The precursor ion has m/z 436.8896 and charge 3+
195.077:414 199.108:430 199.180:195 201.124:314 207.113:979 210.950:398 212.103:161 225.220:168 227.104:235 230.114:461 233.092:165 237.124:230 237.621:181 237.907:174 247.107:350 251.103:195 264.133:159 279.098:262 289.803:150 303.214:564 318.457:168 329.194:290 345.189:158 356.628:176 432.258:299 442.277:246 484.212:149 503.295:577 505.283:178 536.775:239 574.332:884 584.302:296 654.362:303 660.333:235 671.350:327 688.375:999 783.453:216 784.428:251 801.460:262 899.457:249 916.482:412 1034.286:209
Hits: {"TQYDLNAAEKR": "99%"}
Theoretical neutral mass: 1307.6470 Da
Precursor mass error: -0.0 ppm
Intensity explained: 46%
Backbone bonds with an ion: 8 of 10
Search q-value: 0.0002
Protein: DNA gyrase subunit A (gyrA, Q8KG27)
Species: Chlorobaculum tepidum
Neutral mass: 1307.647 Da
Residues whose order the peaks leave open: T1-Q2, K10-R11
Labelled peaks:
212.103 → b2-H2O
230.114 → b2
251.103 → YD-CO internal
279.098 → YD internal
303.214 → y2
432.258 → y3
503.295 → y4
574.332 → y5
671.350 → y6-NH3
688.375 → y6
783.453 → y7-H2O
784.428 → y7-NH3
801.460 → y7
899.457 → y8-NH3
916.482 → y8

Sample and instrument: Sample organism: Chlorobaculum tepidum TLS. Recorded for this sample: material: extracellular sulfur globules; time: 40 hours post incubation. Proteins were digested with trypsin. The data were collected using HCD fragmentation.